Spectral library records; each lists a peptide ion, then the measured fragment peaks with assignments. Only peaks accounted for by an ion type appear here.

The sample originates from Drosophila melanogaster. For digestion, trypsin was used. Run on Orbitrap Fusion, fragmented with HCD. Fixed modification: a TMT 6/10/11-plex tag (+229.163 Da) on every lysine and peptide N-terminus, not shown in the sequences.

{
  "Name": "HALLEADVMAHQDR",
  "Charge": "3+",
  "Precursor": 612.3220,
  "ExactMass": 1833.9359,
  "ions": {"158.093": [459, "y1-NH3"],"175.119": [3650, "y1"],"209.103": [1022, "int AH"],"215.139": [377, "int LE-CO"],"219.637": [705, "b2++"],"230.170": [3525, "whole tag"],"243.134": [1068, "int LE"],"266.125": [693, "int HQ"],"276.179": [1719, "b3++"],"278.135": [1670, "y4++"],"290.146": [695, "y2"],"298.103": [555, "int EAD-H2O"],"313.654": [520, "y5++"],"316.114": [514, "int EAD"],"332.721": [1159, "b4++"],"337.162": [387, "int AHQ"],"339.234": [663, "a1"],"340.144": [602, "int MAH"],"367.229": [3853, "b1"],"379.174": [366, "y6++"],"381.152": [390, "int HQD"],"397.242": [2352, "b5++"],"401.178": [573, "y3-NH3"],"410.272": [673, "a2"],"418.204": [1954, "y3"],"429.197": [378, "int LEAD"],"432.760": [521, "b6++"],"438.266": [8589, "b2"],"490.274": [2042, "b7++"],"523.356": [743, "a3"],"538.237": [850, "y4-NH3"],"551.350": [10000, "b3"],"555.263": [3276, "y4"],"609.274": [386, "y5-NH3"],"626.301": [4773, "y5"],"636.440": [388, "a4"],"664.435": [3127, "b4"],"740.313": [339, "y6-NH3"],"757.341": [4580, "y6"],"793.477": [1729, "b5"],"856.410": [1959, "y7"],"864.515": [542, "b6"],"971.437": [1354, "y8"],"979.542": [3701, "b7"],"1042.474": [1188, "y9"],"1043.477": [1189, "y9 isotope"],"1078.609": [450, "b8"],"1171.516": [549, "y10"]}
}
Match probability: 0.99

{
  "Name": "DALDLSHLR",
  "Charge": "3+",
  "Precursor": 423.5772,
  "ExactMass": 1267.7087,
  "ions": {"158.092": [437, "y1-NH3"],"175.119": [3586, "y1"],"197.103": [433, "int SH-CO"],"201.123": [732, "int LS"],"207.088": [379, "int SH-H2O"],"213.135": [1948, "y3++"],"223.155": [658, "int HL-CO"],"225.098": [2847, "int SH"],"230.170": [2612, "whole tag"],"251.150": [850, "int HL"],"256.651": [767, "y4++"],"271.176": [787, "y2-NH3"],"288.203": [2834, "y2"],"317.202": [239, "a1"],"320.172": [478, "int LSH-H2O"],"338.182": [1294, "int LSH"],"345.197": [5479, "b1"],"388.239": [3389, "a2"],"408.235": [778, "y3-NH3"],"416.234": [8701, "b2"],"425.262": [2517, "y3"],"453.209": [230, "int DLSH"],"494.283": [494, "y4-H2O"],"495.268": [674, "y4-NH3"],"501.323": [1076, "a3"],"512.294": [5308, "y4"],"529.318": [3452, "b3"],"625.378": [1429, "y5"],"644.345": [10000, "b4"],"740.405": [1136, "y6"],"757.430": [359, "b5"],"826.452": [214, "b6-H2O"],"844.462": [184, "b6"]}
}
Match probability: 0.99